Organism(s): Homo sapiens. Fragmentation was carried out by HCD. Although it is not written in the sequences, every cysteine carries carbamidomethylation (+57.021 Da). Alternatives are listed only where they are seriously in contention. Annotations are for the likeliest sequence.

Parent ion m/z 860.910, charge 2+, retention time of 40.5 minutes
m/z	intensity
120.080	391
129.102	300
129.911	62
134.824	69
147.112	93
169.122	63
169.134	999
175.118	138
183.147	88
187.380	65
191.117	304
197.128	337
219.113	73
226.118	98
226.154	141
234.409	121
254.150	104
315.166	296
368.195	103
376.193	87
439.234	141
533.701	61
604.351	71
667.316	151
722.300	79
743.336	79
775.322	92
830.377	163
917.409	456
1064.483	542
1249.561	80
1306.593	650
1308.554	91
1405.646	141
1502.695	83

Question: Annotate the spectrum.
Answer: 175.118: y1; 376.193: y3; 667.316: y5; 830.377: y6; 917.409: y7; 1064.483: y8; 1249.561: y10; 1306.593: y11; 1405.646: y12; 1502.695: y13; 219.113: b2; 743.336: y13-17^2; 191.117: a2; 169.134: internal-PV-28; 197.128: internal-PV; 254.150: internal-PVG; 368.195: internal-PVGN; 120.080: immonium F

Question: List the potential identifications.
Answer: AFPVGNAFSYYQSNR (prob. 99%)

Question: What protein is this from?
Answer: Endoplasmic reticulum transmembrane helix translocase (ATP13A1, Q9HD20), residues 193 to 207.

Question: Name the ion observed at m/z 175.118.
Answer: For m/z 175.118, the assignment is y1: the last residue (R), charge 1+.

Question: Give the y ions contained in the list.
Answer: y1, y3, y5, y6, y7, y8, y10, y11, y12 and y13.